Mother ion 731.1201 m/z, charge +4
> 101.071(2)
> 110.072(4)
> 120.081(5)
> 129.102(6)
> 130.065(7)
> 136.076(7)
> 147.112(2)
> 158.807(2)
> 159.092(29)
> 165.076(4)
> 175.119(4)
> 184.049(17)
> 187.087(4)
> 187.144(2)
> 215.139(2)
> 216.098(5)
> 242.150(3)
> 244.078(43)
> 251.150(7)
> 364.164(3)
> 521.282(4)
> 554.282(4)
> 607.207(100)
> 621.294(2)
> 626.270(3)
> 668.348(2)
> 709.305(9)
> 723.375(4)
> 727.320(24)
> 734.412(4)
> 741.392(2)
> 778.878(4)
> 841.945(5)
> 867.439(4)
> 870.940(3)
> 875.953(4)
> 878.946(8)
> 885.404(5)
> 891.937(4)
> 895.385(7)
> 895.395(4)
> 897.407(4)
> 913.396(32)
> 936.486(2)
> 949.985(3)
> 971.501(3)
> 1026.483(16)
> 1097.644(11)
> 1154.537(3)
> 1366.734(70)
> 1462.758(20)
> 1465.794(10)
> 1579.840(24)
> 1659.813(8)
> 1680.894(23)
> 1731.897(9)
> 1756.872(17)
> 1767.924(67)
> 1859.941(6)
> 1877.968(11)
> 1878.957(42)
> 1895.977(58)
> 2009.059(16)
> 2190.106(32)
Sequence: HLC(+57.02)TNTWIQSTNVPIDIEEERPIR, 99%
Molecular formula: C126H201N37O41S
Calculated mass: 2920.4501 Da
Mass error: +0.4 ppm
Intensity explained: 57%
Bonds covered: 12 of 23
Source protein: Inositol 1,4,5-trisphosphate-gated calcium channel ITPR3 (ITPR3, Q14573)
Species: Homo sapiens
Neutral mass: 2920.451 Da
Identified fragments:
mz,ion
101.071,imm Q
110.072,imm H
159.092,imm W
175.119,y1
216.098,internal TN
242.150,internal IQ
251.150,b2
364.164,b6++
521.282,y8++
621.294,b10++
626.270,b5
709.305,b6-H2O
727.320,b6
875.953,y15-NH3++
885.404,a7
895.385,b7-H2O
913.396,b7
1026.483,b8
1154.537,b9
1366.734,y11
1465.794,y12
1579.840,y13
1680.894,y14
1767.924,y15
1877.968,y16-H2O
1878.957,y16-NH3
1895.977,y16
2009.059,y17

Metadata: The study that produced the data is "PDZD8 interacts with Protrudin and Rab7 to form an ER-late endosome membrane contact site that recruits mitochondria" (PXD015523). Sample organism: Homo sapiens. Sample details: strain: HCT116; material: cells; treatment: DSP crosslinking; extract: immunoprecipitation, on-bead tryptic digest. Protein cleavage by trypsin. The mass spectrometer used for acquisition was Q Exactive Plus. Multiply charged fragments may be listed at their singly charged m/z, since the data were charge-deconvoluted.